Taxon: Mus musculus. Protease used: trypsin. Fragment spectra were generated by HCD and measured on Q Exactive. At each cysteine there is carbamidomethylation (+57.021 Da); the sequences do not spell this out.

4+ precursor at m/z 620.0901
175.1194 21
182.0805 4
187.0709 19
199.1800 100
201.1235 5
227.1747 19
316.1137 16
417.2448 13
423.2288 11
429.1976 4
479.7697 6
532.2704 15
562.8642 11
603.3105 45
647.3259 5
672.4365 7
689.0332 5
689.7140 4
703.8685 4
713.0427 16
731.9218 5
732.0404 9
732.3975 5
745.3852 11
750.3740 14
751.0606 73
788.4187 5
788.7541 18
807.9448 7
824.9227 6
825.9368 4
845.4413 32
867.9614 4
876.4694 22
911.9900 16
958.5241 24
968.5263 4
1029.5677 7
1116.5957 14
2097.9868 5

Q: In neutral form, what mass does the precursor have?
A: Neutral mass = 4 × (m/z − 1.00728) = 2476.331 Da.

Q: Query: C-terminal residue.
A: Arginine, i.e. R.

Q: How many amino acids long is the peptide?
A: 21 amino acid residues.

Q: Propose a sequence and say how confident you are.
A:
  LIGEELAHLKEQSALK(+114.04)ADLER (0.99)

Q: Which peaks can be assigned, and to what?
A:
199.1800 a2
751.0606 y19(3+)
603.3105 y5
845.4413 y6
958.5241 y7
876.4694 y14(2+)
175.1194 y1
187.0709 int GE
227.1747 b2
788.7541 y20(3+)
911.9900 y15(2+)
316.1137 int GEE
532.2704 y4
1116.5957 y9
417.2448 y3
423.2288 y6(2+)
732.0404 y18(3+)
807.9448 y13(2+)
1029.5677 y8
479.7697 y7(2+)
689.0332 y17(3+)
968.5263 y16(2+)
429.1976 int IGEE
867.9614 y14-NH3(2+)

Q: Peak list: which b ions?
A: b2.

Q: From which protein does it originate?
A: Ataxin-3 (Atxn3, Q9CVD2), residues 191 to 211.